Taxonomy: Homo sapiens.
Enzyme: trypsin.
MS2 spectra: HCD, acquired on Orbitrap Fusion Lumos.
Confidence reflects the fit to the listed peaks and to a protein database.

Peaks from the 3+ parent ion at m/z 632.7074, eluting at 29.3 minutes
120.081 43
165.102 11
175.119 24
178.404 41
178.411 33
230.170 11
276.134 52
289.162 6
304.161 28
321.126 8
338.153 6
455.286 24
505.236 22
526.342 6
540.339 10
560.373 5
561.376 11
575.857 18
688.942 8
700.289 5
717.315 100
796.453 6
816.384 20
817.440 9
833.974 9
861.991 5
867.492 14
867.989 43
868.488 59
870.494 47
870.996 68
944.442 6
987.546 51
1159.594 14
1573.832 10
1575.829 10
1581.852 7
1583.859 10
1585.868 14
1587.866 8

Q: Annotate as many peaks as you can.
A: {"175.119": "y1 +R", "304.161": "y2 +E", "817.440": "y7", "987.546": "y9 +GI", "1159.594": "y11 +GD", "455.286": "b3++ +[TMTpro]-K[TMTpro]GD", "540.339": "b5++ +GI", "575.857": "b6++ +A", "688.942": "b8++ +LL"}

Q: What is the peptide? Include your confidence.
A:
- [TMTpro]-K[TMTpro]GDGIALLSEER (prob. 0.99)

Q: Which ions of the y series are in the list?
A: y1, y2, y7, y9 and y11.

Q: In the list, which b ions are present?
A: b3, b5, b6 and b8.

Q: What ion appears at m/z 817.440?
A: At m/z 817.440: y7, corresponding to the last 7 residues (ALLSEER), charge 1+.